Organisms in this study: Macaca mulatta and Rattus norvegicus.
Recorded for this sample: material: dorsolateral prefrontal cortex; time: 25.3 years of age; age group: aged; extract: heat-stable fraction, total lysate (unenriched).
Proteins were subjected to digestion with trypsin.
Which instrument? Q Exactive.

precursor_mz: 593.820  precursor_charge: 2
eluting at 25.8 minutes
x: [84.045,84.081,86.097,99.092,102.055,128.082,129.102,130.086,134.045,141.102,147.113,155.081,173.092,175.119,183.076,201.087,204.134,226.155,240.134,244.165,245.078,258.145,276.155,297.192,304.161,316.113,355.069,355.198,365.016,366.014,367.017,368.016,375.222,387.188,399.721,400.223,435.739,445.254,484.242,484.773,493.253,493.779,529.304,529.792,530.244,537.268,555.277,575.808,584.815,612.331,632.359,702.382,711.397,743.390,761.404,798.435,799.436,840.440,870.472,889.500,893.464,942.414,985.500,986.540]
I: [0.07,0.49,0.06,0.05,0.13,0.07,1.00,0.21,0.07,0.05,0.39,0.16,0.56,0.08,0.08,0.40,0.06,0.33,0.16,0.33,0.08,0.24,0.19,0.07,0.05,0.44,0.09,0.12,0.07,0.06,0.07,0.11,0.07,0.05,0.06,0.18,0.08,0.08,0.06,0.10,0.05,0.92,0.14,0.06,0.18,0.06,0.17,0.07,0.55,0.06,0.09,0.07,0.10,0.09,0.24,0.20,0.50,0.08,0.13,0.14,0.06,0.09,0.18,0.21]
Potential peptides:
1. EAPKEEKVEK 0.99
Modified residues: none
Molecular formula: C51H87N13O19
Calculated mass: 1185.6241 Da
Explained intensity: 64%
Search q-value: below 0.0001
Order taken from the database: E6-K7
Fragment assignments:
84.045 → imm. E-H2O
84.081 → imm. K-NH3
102.055 → a1
129.102 → y1-H2O
130.086 → y1-NH3
147.113 → y1
173.092 → a2
183.076 → b2-H2O
201.087 → b2
226.155 → internal PK
258.145 → y2-H2O
276.155 → y2
297.192 → internal APK
355.198 → internal PKE
375.222 → y3
387.188 → internal KEE
445.254 → y7²⁺
484.242 → internal PKEE
484.773 → y8-H2O²⁺
493.779 → y8²⁺
529.304 → y9²⁺
537.268 → b5-H2O
555.277 → b5
584.815 → prec-H2O²⁺
612.331 → internal PKEEK
632.359 → y5
743.390 → y6-H2O
761.404 → y6
889.500 → y7
893.464 → b8-H2O
986.540 → y8